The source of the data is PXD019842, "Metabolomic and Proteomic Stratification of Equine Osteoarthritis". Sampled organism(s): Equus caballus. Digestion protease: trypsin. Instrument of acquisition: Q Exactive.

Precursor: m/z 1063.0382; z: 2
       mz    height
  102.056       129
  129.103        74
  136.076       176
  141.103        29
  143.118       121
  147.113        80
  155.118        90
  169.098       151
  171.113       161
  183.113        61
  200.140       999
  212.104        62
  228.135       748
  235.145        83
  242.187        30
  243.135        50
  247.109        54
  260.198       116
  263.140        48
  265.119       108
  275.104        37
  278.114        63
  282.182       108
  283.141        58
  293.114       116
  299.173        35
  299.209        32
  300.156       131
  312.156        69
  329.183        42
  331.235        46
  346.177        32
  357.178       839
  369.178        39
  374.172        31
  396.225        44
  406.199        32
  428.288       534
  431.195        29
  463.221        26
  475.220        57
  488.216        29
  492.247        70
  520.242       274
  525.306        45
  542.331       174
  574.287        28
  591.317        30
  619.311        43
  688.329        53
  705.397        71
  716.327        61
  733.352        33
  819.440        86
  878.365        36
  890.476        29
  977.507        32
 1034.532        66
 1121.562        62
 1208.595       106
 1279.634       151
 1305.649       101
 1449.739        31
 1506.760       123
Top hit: (cam)-GLEYVGGIASSGSANYNPALK
Est. probability: 70%
Observed mass: 2124.062 Da
Peak annotations: 102.056: Imm-E, 129.103: y1-H2O, 136.076: Imm-Y, 141.103: internal PA-CO, 143.118: internal GI-CO, 147.113: y1, 169.098: internal PA, 171.113: internal GI, 200.140: a2, 212.104: internal NP, 228.135: b2, 235.145: internal YV-CO, 242.187: y2-H2O, 243.135: internal LE, 260.198: y2, 263.140: internal YV, 265.119: internal EY-CO, 275.104: internal EY-H2O, 278.114: internal NY, 282.182: internal PAL, 283.141: internal NPA, 293.114: internal EY, 299.173: internal GGIA, 329.183: a3, 331.235: y3, 357.178: b3, 396.225: internal NPAL, 406.199: internal LEY, 428.288: y4, 492.247: a4, 520.242: b4, 525.306: y5-NH3, 542.331: y5, 591.317: a5, 619.311: b5, 705.397: y6, 733.352: b7, 819.440: y7, 890.476: y8, 977.507: y9, 1034.532: y10, 1121.562: y11, 1208.595: y12, 1279.634: y13, 1449.739: y15, 1506.760: y16